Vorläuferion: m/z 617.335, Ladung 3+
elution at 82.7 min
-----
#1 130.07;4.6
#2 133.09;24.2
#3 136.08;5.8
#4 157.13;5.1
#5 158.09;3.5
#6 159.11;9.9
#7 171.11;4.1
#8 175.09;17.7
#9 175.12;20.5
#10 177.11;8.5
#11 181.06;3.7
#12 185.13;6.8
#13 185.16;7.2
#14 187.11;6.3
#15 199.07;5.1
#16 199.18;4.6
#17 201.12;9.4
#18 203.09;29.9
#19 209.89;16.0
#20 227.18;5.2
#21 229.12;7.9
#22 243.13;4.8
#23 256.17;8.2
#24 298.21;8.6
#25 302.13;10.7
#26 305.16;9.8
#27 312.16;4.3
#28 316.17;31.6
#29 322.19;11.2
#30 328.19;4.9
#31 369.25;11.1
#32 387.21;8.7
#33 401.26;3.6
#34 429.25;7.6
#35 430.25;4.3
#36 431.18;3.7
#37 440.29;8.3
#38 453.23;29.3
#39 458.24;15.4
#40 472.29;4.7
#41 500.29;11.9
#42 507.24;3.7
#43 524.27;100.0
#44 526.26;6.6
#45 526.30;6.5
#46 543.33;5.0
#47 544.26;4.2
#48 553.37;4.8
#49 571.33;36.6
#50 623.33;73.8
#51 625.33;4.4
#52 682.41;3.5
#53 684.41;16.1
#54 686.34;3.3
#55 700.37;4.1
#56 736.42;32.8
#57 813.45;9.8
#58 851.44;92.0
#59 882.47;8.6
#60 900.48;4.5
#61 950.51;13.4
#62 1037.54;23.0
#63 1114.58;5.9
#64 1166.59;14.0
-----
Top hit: MALLAALESVDLVAMFR
Match confidence: 0.99
Competing matches: none close
Modified residues: none | Chemical formula: C83H140N20O23S2 | Calculated mass: 1848.9842 Da | Intensity explained: 83% | Backbone bonds with an ion: 15 of 16 | Protein match: D-glycero-beta-D-manno-heptose 1-phosphate adenylyltransferase (hldC, Q0KFD1) | Organism: Cupriavidus necator | Measured neutral mass: 1848.983 Da | Order not shown by the fragments: M1-A2
Fragment annotation:
m/z 175.12: y1
m/z 322.19: y2
m/z 453.23: y3
m/z 524.27: y4
m/z 623.33: y5
m/z 736.42: y6
m/z 851.44: y7
m/z 950.51: y8
m/z 1037.54: y9
m/z 1166.59: y10
m/z 203.09: b2
m/z 316.17: b3
m/z 429.25: b4
m/z 500.29: b5
m/z 571.33: b6
m/z 684.41: b7
m/z 813.45: b8
m/z 900.48: b9
m/z 1114.58: b11
m/z 158.09: y1-NH3
m/z 305.16: y2-NH3
m/z 507.24: y4-NH3
m/z 882.47: b9-H2O
m/z 175.09: a2
m/z 401.26: a4
m/z 472.29: a5
m/z 543.33: a6
m/z 157.13: internal AL-CO
m/z 159.11: internal SV-CO
m/z 171.11: internal VA
m/z 185.13: internal AL
m/z 187.11: internal SV
m/z 199.18: internal LL-CO
m/z 201.12: internal DL-CO
m/z 227.18: internal LL
m/z 229.12: internal DL
m/z 243.13: internal LE
m/z 256.17: internal LAA
m/z 298.21: internal ALL
m/z 302.13: internal SVD
m/z 328.19: internal VDL
m/z 369.25: internal ALLA
m/z 431.18: internal ESVD

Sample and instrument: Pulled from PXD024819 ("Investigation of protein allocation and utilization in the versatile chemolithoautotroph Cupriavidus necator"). Source organism: Cupriavidus necator H16. The sample: strain: H16 (DSM 428); genome: GCA_000009285.2; material: whole cells; setting: chemostat steady state; medium: minimal medium, ammonium limitation (fructose carbon source); dilution rate: 0.25 per hour. Peptides were produced with trypsin as the protease. For these measurements the instrument was Q Exactive HF and fragmentation was done by HCD.